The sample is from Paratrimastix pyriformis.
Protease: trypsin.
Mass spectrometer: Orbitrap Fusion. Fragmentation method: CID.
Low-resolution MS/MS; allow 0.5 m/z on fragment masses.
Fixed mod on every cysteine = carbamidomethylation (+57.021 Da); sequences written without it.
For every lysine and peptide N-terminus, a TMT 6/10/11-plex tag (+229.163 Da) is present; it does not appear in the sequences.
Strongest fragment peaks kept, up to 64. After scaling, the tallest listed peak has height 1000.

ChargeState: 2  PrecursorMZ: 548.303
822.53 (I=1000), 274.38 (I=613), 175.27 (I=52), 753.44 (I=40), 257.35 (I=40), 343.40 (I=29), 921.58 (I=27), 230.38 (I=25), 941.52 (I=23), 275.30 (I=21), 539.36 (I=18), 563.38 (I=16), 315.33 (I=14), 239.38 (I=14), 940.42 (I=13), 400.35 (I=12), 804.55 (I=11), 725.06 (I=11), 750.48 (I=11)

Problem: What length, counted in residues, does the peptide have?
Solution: The peptide is 8 residues long.

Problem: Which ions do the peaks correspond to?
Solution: 175.27 -> y1 +R, 274.38 -> y2 +V, 753.44 -> y7, 343.40 -> b1 +I, 400.35 -> b2 +G, 563.38 -> b3 +Y, 822.53 -> b6 +GSD, 921.58 -> b7 +V, 257.35 -> y2-NH3, 804.55 -> b6-H2O, 315.33 -> a1

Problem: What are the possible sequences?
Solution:
1. IGYGSDVR	99%